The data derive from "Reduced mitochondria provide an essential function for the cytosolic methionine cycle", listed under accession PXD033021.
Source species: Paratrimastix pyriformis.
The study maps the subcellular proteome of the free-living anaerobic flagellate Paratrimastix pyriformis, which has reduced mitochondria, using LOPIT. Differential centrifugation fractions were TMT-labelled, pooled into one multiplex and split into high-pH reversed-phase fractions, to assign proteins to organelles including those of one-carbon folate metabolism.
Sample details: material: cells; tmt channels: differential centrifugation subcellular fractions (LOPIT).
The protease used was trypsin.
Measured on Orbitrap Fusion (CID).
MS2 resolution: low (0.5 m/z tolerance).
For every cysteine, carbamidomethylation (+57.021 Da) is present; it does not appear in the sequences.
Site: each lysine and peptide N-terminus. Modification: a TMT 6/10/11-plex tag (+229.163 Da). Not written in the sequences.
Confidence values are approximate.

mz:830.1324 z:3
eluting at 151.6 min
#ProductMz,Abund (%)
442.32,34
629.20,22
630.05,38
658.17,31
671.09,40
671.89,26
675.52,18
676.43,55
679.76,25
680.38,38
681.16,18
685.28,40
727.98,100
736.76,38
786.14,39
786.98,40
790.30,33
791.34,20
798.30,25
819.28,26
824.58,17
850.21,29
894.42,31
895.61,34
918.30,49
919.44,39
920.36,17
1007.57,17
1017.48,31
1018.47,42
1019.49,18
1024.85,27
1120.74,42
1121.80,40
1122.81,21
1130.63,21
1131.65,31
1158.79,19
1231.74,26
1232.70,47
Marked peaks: 790.30 y6+; 918.30 y7+; 1017.48 y8+; 1130.63 y9+; 1231.74 y10+; 798.30 y13++; 442.32 b2+; 894.42 b6+; 1007.57 b7+; 1120.74 b8+; 629.20 b9++; 680.38 b10++; 736.76 b11++; 786.14 b12++; 850.21 b13++; 685.28 y11++ or y5-H2O+; 791.34 y6+ 13C
Suggested sequence: VIPPEELLHTLVQSNWVER, probability 99%
Modifications: only the fixed ones
Chemical formula: C111[13C]4H183N28[15N]O32
Calculated mass: 2487.3688 Da
Matched intensity: 41%
Cleavages seen: 9 of 18
Protein's organism: Paratrimastix pyriformis
Precursor neutral mass: 2487.375 Da